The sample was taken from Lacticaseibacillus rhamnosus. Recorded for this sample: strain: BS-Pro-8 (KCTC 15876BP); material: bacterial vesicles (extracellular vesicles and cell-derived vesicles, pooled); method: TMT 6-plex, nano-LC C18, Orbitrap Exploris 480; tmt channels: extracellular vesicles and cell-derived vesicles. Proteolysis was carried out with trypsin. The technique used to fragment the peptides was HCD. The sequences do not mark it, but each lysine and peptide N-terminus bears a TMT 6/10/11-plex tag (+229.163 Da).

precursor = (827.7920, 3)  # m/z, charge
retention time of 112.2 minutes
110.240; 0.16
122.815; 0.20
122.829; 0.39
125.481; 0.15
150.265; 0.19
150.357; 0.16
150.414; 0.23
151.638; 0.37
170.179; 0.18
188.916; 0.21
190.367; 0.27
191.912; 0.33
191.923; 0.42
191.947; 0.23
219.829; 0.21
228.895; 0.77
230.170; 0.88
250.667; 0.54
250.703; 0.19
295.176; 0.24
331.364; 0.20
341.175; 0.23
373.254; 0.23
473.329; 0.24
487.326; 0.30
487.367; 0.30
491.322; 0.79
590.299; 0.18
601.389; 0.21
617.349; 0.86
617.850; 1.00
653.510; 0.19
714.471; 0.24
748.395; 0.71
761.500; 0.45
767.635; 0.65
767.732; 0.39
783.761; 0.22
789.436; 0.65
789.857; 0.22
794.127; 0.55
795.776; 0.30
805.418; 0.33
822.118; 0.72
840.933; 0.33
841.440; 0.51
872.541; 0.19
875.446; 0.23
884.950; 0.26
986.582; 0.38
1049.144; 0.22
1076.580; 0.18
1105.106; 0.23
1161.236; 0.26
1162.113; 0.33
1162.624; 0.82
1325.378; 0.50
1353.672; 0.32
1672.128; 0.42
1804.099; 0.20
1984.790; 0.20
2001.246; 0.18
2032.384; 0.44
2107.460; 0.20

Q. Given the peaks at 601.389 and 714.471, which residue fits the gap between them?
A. Taking the difference yields 113.082, in agreement with leucine or isoleucine (L/I), residue mass 113.084.

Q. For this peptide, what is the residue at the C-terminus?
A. P = proline.

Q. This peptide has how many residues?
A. It contains 16 residues.

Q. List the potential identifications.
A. {"TGKPEFDFDNASLQKP": "very high, 99%"}

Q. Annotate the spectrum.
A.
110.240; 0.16 [?]
122.815; 0.20 [?]
122.829; 0.39 [?]
125.481; 0.15 [?]
150.265; 0.19 [?]
150.357; 0.16 [?]
150.414; 0.23 [?]
151.638; 0.37 [?]
170.179; 0.18 [?]
188.916; 0.21 [?]
190.367; 0.27 [?]
191.912; 0.33 [?]
191.923; 0.42 [?]
191.947; 0.23 [?]
219.829; 0.21 [?]
228.895; 0.77 [?]
230.170; 0.88 [intact tag]
250.667; 0.54 [?]
250.703; 0.19 [?]
295.176; 0.24 [?]
331.364; 0.20 [?]
341.175; 0.23 [?]
373.254; 0.23 [b3++]
473.329; 0.24 [y2]
487.326; 0.30 [?]
487.367; 0.30 [?]
491.322; 0.79 [?]
590.299; 0.18 [?]
601.389; 0.21 [y3]
617.349; 0.86 [b7++]
617.850; 1.00 [b7++ M+1]
653.510; 0.19 [?]
714.471; 0.24 [y4]
748.395; 0.71 [b9++]
761.500; 0.45 [?]
767.635; 0.65 [?]
767.732; 0.39 [?]
783.761; 0.22 [?]
789.436; 0.65 [?]
789.857; 0.22 [?]
794.127; 0.55 [?]
795.776; 0.30 [?]
805.418; 0.33 [b10++]
822.118; 0.72 [prec-NH3+++]
840.933; 0.33 [b11++]
841.440; 0.51 [b11++ M+1]
872.541; 0.19 [y6]
875.446; 0.23 [b12-H2O++]
884.950; 0.26 [?]
986.582; 0.38 [y7]
1049.144; 0.22 [?]
1076.580; 0.18 [?]
1105.106; 0.23 [?]
1161.236; 0.26 [?]
1162.113; 0.33 [?]
1162.624; 0.82 [?]
1325.378; 0.50 [?]
1353.672; 0.32 [?]
1672.128; 0.42 [?]
1804.099; 0.20 [?]
1984.790; 0.20 [?]
2001.246; 0.18 [?]
2032.384; 0.44 [?]
2107.460; 0.20 [?]

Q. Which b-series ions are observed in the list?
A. b3, b7, b9, b10 and b11.

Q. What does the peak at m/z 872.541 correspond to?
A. Peak m/z 872.541 -> y6: the last 6 residues (ASLQKP), charge 1+.

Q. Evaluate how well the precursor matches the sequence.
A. Error +0.9 ppm vs. calculated m/z 827.7913.

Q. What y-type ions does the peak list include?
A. y2, y3, y4, y6 and y7.